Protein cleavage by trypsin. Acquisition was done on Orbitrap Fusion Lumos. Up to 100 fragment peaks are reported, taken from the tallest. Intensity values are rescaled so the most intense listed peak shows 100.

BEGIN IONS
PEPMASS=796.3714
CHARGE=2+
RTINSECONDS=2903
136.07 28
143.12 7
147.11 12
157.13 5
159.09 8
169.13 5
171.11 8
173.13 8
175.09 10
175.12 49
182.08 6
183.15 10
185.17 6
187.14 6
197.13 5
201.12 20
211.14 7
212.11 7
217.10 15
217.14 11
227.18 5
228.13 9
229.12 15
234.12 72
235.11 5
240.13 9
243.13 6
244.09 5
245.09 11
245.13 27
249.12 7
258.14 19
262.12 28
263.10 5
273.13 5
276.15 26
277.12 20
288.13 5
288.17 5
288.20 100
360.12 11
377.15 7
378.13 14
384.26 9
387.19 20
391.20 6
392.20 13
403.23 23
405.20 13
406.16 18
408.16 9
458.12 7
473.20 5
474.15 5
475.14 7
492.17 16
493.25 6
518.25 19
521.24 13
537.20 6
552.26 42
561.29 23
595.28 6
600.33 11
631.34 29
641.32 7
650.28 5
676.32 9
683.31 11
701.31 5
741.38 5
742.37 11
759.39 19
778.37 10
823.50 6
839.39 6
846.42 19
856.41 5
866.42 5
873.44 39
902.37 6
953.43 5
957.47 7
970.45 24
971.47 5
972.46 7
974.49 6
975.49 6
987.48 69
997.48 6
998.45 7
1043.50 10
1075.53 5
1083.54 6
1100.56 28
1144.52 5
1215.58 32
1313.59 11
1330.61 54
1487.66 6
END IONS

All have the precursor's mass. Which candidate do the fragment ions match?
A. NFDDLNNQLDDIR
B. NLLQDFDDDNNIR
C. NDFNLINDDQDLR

(A)
b and y ions that find a matching peak: 14 for A, 3 for B and 5 for C.

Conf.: 99%
Assigned peaks: y1 at 175.12, y2 at 288.20, y3 at 403.23, y4 at 518.25, y5 at 631.34, y6 at 759.39, y7 at 873.44, y8 at 987.48, y9 at 1100.56, y10 at 1215.58, y11 at 1330.61, b2 at 262.12, b3 at 377.15, b4 at 492.17, y6-H2O at 741.38, y6-NH3 at 742.37, y7-NH3 at 856.41, y8-NH3 at 970.45, y9-NH3 at 1083.54, y11-NH3 at 1313.59, b2-NH3 at 245.09, b3-NH3 at 360.12, b4-H2O at 474.15, b4-NH3 at 475.14, a2 at 234.12, internal-DL-CO at 201.12, internal-LN at 228.13, internal-DL at 229.12, internal-FD-CO at 235.11, internal-FD at 263.10, internal-FDD at 378.13